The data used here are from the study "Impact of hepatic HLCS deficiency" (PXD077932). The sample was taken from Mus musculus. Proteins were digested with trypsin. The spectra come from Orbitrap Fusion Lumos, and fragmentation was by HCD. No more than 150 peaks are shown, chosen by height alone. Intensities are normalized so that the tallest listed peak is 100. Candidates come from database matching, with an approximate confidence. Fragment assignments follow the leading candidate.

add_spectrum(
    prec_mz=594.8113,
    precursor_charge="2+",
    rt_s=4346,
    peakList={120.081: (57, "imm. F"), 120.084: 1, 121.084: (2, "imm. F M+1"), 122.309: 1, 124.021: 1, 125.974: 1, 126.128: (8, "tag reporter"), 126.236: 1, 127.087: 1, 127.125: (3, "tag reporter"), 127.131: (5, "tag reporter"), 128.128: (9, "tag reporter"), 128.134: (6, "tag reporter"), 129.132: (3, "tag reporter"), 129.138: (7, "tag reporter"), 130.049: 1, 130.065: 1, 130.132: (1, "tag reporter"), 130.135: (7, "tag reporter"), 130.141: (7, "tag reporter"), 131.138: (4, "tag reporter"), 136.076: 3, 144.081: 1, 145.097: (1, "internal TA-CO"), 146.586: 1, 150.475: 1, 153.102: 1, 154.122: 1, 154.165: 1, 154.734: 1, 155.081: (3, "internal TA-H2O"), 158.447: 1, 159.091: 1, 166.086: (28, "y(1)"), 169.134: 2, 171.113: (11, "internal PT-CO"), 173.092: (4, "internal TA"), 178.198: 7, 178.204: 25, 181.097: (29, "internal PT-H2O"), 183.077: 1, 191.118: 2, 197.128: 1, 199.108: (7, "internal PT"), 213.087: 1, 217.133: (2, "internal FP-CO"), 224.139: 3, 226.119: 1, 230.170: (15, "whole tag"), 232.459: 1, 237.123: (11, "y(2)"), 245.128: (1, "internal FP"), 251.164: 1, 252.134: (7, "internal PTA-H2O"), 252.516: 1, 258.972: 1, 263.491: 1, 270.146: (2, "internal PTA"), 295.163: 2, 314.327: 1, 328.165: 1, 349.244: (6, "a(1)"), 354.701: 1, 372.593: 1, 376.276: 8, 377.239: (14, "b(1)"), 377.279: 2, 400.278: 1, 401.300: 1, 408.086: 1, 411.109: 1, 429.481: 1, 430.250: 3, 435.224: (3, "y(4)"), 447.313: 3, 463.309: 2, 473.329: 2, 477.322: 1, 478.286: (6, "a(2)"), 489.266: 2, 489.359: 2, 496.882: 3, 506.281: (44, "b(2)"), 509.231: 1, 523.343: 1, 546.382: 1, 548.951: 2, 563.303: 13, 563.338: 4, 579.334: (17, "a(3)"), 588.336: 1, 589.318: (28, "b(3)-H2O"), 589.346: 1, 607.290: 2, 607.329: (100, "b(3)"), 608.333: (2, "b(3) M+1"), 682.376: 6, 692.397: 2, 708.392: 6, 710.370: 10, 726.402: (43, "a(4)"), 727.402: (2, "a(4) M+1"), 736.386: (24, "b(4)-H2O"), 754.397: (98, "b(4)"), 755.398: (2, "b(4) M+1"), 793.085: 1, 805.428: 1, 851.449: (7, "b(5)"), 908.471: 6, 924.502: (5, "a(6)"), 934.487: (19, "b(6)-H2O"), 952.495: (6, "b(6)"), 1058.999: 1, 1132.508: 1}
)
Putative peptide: [TMT6plex]-FETFPTAF
Match confidence: firm
Modifications: a TMT 6/10/11-plex tag on the N-terminus; Molecular formula: C56[13C]4H82N9[15N]O15; Mass error: +1.2 ppm; Explained intensity: 80%; Bonds covered: 7 of 7; Neutral mass: 1187.608 Da